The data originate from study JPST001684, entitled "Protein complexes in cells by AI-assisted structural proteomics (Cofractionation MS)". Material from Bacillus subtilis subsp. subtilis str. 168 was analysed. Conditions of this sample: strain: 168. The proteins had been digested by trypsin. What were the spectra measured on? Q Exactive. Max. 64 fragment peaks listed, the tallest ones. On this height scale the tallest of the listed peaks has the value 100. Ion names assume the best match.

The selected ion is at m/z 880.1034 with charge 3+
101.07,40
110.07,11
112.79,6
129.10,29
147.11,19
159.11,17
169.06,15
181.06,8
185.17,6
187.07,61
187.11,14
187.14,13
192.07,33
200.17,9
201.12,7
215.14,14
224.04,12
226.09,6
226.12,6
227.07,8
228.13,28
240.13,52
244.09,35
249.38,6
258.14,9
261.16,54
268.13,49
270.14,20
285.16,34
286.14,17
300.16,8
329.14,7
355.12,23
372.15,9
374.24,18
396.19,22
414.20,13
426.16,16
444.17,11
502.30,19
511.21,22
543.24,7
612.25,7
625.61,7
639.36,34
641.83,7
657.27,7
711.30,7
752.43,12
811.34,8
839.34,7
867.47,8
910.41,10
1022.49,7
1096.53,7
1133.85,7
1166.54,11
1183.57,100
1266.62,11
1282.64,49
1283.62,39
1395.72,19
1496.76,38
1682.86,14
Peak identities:
101.07: imm Q
110.07: imm H
129.10: y1-H2O
147.11: y1
159.11: int VS-CO
169.06: b2-H2O
187.07: b2
187.11: int VS
187.14: int TI-CO
201.12: int VT
215.14: int TI
228.13: int VQ
244.09: int QD
258.14: a3
261.16: y2
268.13: b3-H2O
285.16: int GVQ
286.14: b3
300.16: int AEV
329.14: int QAE
374.24: y3
396.19: b4-H2O
414.20: b4
444.17: int DQAE
502.30: y4
511.21: b5-H2O
639.36: y5
641.83: y11²⁺
711.30: b7-NH3
839.34: b8-H2O
867.47: y7
1096.53: y9
1166.54: y10-NH3
1183.57: y10
1282.64: y11
1395.72: y12
1496.76: y13
1682.86: y15
Rank 1: EGVQDQAEVSVTIVSNDDIHQINK (99%)
Chemical formula: C110H180N32O43
Calculated mass: 2637.2882 Da
Mass error: +0.1 ppm
Explained intensity: 72%
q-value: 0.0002
Source protein: Endoribonuclease YbeY (ybeY, P46347)
Residues: 33-56
Protein's organism: Bacillus subtilis
Observed mass: 2637.288 Da
Residues whose order the peaks leave open: E1-G2, D5-V9, S10-V11, N16-D17, D18-I19